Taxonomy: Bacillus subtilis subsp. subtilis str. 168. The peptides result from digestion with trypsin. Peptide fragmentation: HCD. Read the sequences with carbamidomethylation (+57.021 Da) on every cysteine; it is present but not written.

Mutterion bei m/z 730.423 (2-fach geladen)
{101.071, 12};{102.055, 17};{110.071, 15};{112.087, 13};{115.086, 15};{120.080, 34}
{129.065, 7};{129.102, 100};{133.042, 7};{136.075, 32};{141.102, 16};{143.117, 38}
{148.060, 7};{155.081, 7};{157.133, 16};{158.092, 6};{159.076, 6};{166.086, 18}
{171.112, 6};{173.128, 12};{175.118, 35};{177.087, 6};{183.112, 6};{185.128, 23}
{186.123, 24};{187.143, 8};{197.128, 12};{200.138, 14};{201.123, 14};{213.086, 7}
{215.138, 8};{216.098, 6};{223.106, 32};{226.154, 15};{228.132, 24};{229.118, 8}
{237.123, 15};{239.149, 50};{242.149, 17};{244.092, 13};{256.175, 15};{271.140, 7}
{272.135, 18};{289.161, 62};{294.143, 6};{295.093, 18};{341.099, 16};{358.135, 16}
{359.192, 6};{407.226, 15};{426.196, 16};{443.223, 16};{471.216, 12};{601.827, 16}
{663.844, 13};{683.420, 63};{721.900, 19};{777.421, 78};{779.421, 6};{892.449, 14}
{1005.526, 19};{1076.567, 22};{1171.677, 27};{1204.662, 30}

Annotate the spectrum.
y(1) (175.118); y(2) (289.161); y(6) (777.421); y(7) (892.449); y(8) (1005.526); y(9) (1076.567); y(10) (1204.662); b(2) (256.175); b(6) (683.420); b(10) (1171.677); y(1)-17 (158.092); y(2)-17 (272.135); b(2)-17 (239.149); prec-17(2+) (721.900); immonium E (102.055); immonium R-17 (112.087); immonium F (120.080)

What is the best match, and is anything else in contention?
VRKAIDFLVENR
Probability: 99%
Other candidates: none

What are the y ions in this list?
y1, y2, y6, y7, y8, y9 and y10.

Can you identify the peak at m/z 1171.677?
m/z 1171.677 = b(10); the first 10 residues (VRKAIDFLVE), charge 1+.